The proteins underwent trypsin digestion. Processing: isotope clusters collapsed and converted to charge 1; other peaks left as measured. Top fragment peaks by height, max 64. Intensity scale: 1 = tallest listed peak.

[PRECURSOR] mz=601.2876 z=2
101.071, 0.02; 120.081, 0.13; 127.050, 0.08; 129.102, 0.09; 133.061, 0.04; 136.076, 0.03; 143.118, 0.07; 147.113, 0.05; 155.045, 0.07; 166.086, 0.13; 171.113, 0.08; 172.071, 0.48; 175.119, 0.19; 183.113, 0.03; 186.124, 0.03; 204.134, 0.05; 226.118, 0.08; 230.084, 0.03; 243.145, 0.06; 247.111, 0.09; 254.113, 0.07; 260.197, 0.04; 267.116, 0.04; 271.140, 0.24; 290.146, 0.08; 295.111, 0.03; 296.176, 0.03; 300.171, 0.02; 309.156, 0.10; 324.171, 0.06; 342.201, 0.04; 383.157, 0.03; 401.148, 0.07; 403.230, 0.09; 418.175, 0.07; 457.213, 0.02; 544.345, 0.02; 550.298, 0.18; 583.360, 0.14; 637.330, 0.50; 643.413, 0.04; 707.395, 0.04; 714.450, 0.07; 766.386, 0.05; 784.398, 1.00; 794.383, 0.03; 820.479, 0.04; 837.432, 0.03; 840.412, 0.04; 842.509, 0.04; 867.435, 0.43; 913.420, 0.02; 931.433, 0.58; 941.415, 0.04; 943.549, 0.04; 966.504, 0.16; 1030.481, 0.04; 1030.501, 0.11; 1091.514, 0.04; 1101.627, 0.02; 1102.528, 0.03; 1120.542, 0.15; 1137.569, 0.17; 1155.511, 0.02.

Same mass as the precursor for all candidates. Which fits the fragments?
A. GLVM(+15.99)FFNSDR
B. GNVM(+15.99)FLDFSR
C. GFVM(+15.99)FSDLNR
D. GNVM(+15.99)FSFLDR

D fits best. b and y ions matched in the spectrum: 3 for A, 8 for B, 2 for C and 11 for D.

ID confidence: firm
Fragment assignments: y6 at 784.398; y7 at 931.433; y5 at 637.330; b2 at 172.071; y7-64 at 867.435; b3 at 271.140; y1 at 175.119; y4 at 550.298; y8-64 at 966.504; immonium F at 120.081; y8 at 1030.501; int. VM(+15.99) at 247.111; y3 at 403.230; y2 at 290.146; b2-17 at 155.045; b3-17 at 254.113; b4-17 at 401.148; b4 at 418.175; a3 at 243.145; y6-18 at 766.386; int. M(+15.99)F-28 at 267.116; int. M(+15.99)F at 295.111; y7-18^2 at 457.213; y7-18 at 913.420